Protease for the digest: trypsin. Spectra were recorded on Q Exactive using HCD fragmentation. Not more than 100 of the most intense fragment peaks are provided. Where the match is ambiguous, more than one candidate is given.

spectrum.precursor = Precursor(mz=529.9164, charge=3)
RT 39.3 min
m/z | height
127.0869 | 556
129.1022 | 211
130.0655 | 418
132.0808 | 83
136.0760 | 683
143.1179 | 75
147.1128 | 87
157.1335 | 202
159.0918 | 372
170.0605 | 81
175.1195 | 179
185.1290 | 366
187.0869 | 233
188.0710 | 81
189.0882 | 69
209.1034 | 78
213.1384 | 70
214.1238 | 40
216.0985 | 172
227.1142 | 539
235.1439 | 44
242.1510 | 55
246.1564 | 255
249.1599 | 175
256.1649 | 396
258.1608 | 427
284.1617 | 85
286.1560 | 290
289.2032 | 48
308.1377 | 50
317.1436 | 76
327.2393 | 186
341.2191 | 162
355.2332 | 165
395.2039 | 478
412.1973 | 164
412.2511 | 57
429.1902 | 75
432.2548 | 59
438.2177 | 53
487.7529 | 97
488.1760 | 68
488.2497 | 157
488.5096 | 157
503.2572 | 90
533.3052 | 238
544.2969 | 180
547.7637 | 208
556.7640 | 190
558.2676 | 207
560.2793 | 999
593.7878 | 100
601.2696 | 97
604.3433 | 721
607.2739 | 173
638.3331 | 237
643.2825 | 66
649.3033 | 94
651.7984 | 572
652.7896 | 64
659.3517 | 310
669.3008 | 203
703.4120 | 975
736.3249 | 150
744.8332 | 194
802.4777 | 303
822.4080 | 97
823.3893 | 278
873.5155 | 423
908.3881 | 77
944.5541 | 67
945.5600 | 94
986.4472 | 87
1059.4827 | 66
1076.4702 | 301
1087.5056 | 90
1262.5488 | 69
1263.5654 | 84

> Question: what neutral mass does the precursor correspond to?
With 1.00728 as the proton mass, (m/z − 1.00728) × 3 = 1586.727 Da.

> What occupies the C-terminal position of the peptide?
Alanine, A.

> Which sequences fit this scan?
VWTNTYHQYPAHA, probability 99%

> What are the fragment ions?
136.0760: Imm-Y, 159.0918: Imm-W, 209.1034: y2-H2O, 227.1142: y2, 258.1608: a2, 286.1560: b2, 317.1436: internal-TNT, 395.2039: y4, 412.1973: y7++, 429.1902: internal-YHQ, 558.2676: y5, 601.2696: y10++, 643.2825: y11-NH3++, 651.7984: y11++, 669.3008: y6-NH3, 736.3249: y12-NH3++, 744.8332: y12++, 823.3893: y7, 986.4472: y8, 1087.5056: y9

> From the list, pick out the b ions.
b2.

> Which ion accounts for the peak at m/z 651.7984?
That peak, m/z 651.7984, is y11++: the last 11 residues (TNTYHQYPAHA), charge 2+.

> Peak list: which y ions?
y2, y4, y5, y7, y8, y9, y10, y11 and y12.

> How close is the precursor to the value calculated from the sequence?
Expected m/z 529.9162; deviation +0.5 ppm.